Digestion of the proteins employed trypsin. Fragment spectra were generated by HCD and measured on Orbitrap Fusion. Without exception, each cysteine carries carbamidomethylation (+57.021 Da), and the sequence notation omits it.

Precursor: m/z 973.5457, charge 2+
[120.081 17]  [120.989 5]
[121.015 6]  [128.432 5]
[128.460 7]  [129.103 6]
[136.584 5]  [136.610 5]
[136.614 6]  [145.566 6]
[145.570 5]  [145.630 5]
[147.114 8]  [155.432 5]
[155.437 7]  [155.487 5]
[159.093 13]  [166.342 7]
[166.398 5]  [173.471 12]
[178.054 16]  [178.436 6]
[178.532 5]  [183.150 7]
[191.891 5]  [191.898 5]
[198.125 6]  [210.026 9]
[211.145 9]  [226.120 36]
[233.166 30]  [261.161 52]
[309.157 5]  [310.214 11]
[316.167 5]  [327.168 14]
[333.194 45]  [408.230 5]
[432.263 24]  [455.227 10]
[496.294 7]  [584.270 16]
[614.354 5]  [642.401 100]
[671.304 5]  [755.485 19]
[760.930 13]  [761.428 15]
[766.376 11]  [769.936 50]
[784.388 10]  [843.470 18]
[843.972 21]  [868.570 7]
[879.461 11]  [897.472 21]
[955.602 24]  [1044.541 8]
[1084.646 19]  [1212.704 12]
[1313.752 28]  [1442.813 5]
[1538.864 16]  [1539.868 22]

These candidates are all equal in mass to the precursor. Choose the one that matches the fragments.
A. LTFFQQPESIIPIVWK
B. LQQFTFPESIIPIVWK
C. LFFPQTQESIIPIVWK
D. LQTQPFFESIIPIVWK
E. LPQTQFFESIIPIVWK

The answer is C, LFFPQTQESIIPIVWK. Matched b and y ions by option: 8 for A, 8 for B, 15 for C, 8 for D and 9 for E.

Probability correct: 0.99
Ions assigned:
y(1) +K: 147.114
y(2) +W: 333.194
y(3) +V: 432.263
y(5) +PI: 642.401
y(6) +I: 755.485
y(7) +I: 868.570
y(8) +S: 955.602
y(9) +E: 1084.646
y(10) +Q: 1212.704
y(11) +T: 1313.752
y(13) +PQ: 1538.864
y(13)²⁺: 769.936
y(14)²⁺ +F: 843.470
b(2) +LF: 261.161
b(3) +F: 408.230
y(1)-H2O: 129.103
y(2)-NH3: 316.167
y(13)-H2O²⁺: 760.930
y(13)-NH3²⁺: 761.428
a(2): 233.166
IP-CO internal: 183.150
PQ-CO internal: 198.125
IP internal: 211.145
PQ internal: 226.120
PQT-H2O internal: 309.157
PIV internal: 310.214
PQT internal: 327.168
PQTQ internal: 455.227
PIVW internal: 496.294
PQTQE internal: 584.270
PQTQES internal: 671.304
F immonium: 120.081
W immonium: 159.093
y(14)²⁺+i: 843.972
y(13)+i: 1539.868